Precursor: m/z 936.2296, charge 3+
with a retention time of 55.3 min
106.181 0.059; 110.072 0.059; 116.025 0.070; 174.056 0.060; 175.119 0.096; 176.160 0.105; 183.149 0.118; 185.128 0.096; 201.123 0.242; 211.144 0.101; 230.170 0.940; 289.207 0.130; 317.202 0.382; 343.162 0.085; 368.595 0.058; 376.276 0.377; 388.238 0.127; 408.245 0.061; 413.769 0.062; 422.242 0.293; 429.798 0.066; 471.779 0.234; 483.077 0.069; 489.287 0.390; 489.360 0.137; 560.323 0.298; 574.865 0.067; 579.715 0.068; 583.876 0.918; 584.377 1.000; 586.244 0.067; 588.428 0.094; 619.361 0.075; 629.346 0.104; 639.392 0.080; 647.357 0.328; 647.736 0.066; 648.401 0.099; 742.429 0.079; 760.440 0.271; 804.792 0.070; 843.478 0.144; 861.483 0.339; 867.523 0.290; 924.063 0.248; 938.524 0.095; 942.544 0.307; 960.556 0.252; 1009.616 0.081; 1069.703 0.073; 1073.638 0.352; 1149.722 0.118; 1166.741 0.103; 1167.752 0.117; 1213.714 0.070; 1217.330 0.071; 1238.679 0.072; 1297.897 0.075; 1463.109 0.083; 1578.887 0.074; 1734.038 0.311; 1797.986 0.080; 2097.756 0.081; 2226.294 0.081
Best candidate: (+229.16)-SATASLTVLPLVEEPPREVVLK(+229.16) (prob. 99%)
Modified residues: a TMT 6/10/11-plex tag on the N-terminus and a TMT 6/10/11-plex tag on K22 | Chemical formula: C122[13C]8H222N28[15N]2O37 | Error: +1.7 ppm | Bonds covered: 15 of 21 | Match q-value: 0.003 | Species: Mus musculus | Measured neutral mass: 2805.667 Da | Cleavage: one end was not made by the enzyme | Residues the ladder does not order: P10-E13, P16-V19
Marked peaks: 183.149 [internal LP-CO], 201.123 [internal SL], 211.144 [internal LP], 230.170 [whole tag], 289.207 [a1+], 317.202 [b1+], 376.276 [y1+], 388.238 [b2+], 489.287 [b3+], 489.360 [y2+], 560.323 [b4+], 574.865 [y8-H2O++], 583.876 [y8++], 584.377 [y8++ isotope], 588.428 [y3+], 619.361 [a5+], 629.346 [b5-H2O+], 639.392 [y9-H2O++], 647.357 [b5+], 648.401 [y9++], 742.429 [b6-H2O+], 760.440 [b6+], 843.478 [b7-H2O+], 861.483 [b7+], 867.523 [y13++], 924.063 [y14++], 942.544 [b8-H2O+], 960.556 [b8+], 1069.703 [y7+], 1073.638 [b9+], 1149.722 [y8-NH3+], 1166.741 [y8+], 1167.752 [y8+ isotope], 1734.038 [y13+]

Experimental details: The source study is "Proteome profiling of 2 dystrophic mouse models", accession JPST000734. Material from Mus musculus was analysed. Sample conditions: strain: C57BL/6 background; material: tibialis anterior muscle; health: mixed: healthy and Duchenne muscular dystrophy models; multiplexed genotypes: wild type, mdx, mdx52 (3 mice each); fraction: IEF fraction 72. Protein digestion was performed with trypsin. Mass spectrometer: Q Exactive. Fragmentation method: HCD.